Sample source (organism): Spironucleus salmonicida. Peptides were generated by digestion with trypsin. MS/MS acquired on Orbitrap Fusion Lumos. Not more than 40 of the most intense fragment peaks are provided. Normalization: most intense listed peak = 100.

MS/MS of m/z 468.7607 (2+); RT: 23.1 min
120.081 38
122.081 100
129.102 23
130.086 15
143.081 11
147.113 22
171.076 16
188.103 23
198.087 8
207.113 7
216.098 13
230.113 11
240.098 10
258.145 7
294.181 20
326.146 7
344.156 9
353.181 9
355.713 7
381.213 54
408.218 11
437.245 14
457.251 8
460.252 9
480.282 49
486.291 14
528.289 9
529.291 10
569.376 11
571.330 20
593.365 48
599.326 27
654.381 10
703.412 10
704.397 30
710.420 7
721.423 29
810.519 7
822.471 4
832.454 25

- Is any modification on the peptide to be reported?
  No, nothing to report.

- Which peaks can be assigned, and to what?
  147.11,y1
294.18,y2
381.21,y3
480.28,y4
593.37,y5
721.42,y6
822.47,y7
216.10,b2
344.16,b3
129.10,y1-H2O
130.09,y1-NH3
703.41,y6-H2O
704.40,y6-NH3
198.09,b2-H2O
326.15,b3-H2O
188.10,a2
460.25,precursor-NH3 2+
230.11,internal-TQ
120.08,immonium F

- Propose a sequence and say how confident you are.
  NTQIVSFK, 99%

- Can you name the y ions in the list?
  y1, y2, y3, y4, y5, y6 and y7.

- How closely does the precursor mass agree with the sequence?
  From the calculated m/z, 468.7611, an error of -0.8 ppm follows.

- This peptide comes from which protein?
  Tubulin--tyrosine ligase-like protein 5 (SS50377_14897, V6LL13), residues 28 to 35.

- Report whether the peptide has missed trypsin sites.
  Missed cleavages: none.